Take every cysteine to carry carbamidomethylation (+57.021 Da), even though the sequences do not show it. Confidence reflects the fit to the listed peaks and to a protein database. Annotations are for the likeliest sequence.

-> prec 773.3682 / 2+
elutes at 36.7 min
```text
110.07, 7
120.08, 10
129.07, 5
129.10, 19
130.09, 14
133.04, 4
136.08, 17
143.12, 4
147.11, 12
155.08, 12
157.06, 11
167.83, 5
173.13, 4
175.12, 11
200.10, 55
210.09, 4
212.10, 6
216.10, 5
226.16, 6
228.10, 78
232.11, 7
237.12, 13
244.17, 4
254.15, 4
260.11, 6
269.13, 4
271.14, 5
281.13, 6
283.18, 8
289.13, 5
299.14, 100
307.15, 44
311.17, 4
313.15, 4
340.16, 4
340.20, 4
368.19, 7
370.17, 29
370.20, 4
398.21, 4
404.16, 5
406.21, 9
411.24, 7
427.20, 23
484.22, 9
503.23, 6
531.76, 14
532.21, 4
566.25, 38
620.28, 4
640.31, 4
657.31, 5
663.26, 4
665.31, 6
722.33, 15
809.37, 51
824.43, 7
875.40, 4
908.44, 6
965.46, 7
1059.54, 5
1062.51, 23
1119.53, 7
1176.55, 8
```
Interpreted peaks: 299.14 [b4] | 228.10 [b3] | 200.10 [a3] | 809.37 [y7] | 307.15 [y2] | 566.25 [y4] | 370.17 [b5] | 1062.51 [y10] | 427.20 [b6] | 129.10 [y1-18] | 722.33 [y6] | 531.76 [y10^2] | 130.09 [y1-17] | 147.11 [y1] | 155.08 [internal GP] | 157.06 [b2] | 484.22 [b7] | 406.21 [y3] | 1176.55 [y12] | 965.46 [y9] | 1119.53 [y11] | 232.11 [internal VC-28] | 212.10 [internal GGP] | 281.13 [b4-18] | 260.11 [internal VC] | 665.31 [y5] | 908.44 [y8] | 129.07 [a2] | 289.13 [y2-18] | 404.16 [internal SGVC] | 271.14 [a4] | 398.21 [internal PGVSG] | 620.28 [b9-18] | 254.15 [internal PGV] | 269.13 [internal GGPG] | 133.04 [imm C(cam)] | 311.17 [internal GPGV] | 210.09 [b3-18]
Interpretation: (+27.99)-AGAAAGGPGVSGVCVCK (90%)
Calculated monoisotopic mass: 1544.7075 Da
Precursor mass error: +9.2 ppm
Intensity explained: 80%
Bond coverage: 15 of 16
Organism: Homo sapiens
Order not fixed by the main ion series: A1-G2

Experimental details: The sample was obtained from Homo sapiens. The sample: strain: MDA-MB-231; material: conditioned medium (secretome); health: breast cancer; time: 48 h conditioning. Enzymatic digestion was performed using trypsin. Instrument | Q Exactive HF.